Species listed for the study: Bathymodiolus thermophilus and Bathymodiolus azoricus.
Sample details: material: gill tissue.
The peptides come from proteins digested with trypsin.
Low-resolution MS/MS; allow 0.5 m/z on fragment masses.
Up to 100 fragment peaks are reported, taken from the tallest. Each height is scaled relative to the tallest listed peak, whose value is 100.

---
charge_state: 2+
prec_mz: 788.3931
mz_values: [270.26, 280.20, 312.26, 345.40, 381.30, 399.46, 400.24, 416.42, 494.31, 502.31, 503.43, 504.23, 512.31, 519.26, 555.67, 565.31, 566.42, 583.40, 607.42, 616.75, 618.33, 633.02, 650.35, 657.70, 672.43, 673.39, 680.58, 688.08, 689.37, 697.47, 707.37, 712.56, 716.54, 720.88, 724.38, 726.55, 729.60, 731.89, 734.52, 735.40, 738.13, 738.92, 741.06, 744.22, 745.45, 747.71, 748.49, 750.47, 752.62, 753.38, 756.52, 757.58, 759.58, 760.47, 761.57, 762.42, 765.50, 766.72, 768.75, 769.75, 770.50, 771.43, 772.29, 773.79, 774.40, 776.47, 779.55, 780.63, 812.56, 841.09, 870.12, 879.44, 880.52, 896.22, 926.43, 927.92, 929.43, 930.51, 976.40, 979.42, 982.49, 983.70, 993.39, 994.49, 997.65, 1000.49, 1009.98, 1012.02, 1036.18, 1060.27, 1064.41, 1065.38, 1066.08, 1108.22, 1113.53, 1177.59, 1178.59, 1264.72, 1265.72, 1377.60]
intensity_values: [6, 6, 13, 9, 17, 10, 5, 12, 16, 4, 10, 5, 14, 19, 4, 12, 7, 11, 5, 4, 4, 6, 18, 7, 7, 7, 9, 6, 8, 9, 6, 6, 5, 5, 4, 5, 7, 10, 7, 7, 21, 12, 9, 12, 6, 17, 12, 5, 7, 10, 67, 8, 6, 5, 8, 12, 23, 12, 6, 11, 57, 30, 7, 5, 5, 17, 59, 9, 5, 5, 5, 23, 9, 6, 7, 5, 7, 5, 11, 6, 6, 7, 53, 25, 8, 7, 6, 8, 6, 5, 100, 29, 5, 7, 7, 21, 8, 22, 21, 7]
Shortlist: {"TPLSIANNDM(+15.99)SAGIR": "99%"}
Modifications: oxidation on M10; Molecular formula: C64H110N20O24S; Precursor mass error: -0.4 ppm; Share of listed intensity explained: 48%
Fragment matches: y10 at 1064.41, parent-H2O 2+ at 779.55, y9 at 993.39, y10 isotope at 1065.38, y9 isotope at 994.49, y8 at 879.44, y7 at 765.50, y12 at 1264.72, y14 2+ at 738.13, y12 isotope at 1265.72, y11 at 1177.59, y6 at 650.35, b4-H2O at 381.30, b5-H2O at 494.31, b5 at 512.31, b3 at 312.26, b6-H2O at 565.31, y4 at 416.42, y9-NH3 at 976.40, b6 at 583.40, y5 at 503.43, y8 isotope at 880.52, b7 at 697.47, y3 at 345.40, y13 2+ at 689.37, y11 isotope at 1178.59, b9 at 926.43, y13 at 1377.60, y2-H2O at 270.26